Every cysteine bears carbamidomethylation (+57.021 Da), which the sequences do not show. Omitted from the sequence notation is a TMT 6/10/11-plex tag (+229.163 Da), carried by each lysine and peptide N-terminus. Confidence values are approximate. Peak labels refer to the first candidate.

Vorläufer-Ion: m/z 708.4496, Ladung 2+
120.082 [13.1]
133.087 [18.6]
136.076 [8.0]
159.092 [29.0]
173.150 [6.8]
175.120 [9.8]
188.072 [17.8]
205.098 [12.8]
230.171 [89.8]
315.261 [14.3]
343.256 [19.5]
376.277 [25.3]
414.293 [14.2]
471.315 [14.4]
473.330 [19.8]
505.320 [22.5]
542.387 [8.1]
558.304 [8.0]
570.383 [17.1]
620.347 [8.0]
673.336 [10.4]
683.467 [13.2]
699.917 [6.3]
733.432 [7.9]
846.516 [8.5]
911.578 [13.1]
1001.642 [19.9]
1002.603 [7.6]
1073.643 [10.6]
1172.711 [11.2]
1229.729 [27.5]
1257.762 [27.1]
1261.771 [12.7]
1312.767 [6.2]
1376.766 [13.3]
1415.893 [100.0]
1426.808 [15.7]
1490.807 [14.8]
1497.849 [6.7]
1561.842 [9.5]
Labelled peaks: {"230.171": "whole tag", "315.261": "a1", "343.256": "b1", "376.277": "y1", "414.293": "b2", "471.315": "b3", "505.320": "y2", "542.387": "a4", "570.383": "b4", "620.347": "y3", "683.467": "b5", "733.432": "y4", "846.516": "y5", "911.578": "b7", "1002.603": "y7", "1073.643": "y8", "1415.893": "prec"}
Hits:
1. LAGVLLDEK [99%]
Modified residues: only the fixed ones; Formula: C59[13C]8H116N12[15N]2O18; Matched intensity: 55%; Bond coverage: 8 of 8; Protein: Ancillary SecYEG translocon subunit (H16_A2362, Q0K964); Residues: 132-140; Protein's organism: Cupriavidus necator; Measured neutral mass: 1414.885 Da; Order taken from the database: none

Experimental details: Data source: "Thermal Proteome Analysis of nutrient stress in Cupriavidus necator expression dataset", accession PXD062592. Species of origin: Cupriavidus necator H16. Enzyme used for proteolysis: trypsin. Measured on Q Exactive. Where isotope peaks gave a fragment's charge, it was converted to its singly charged m/z.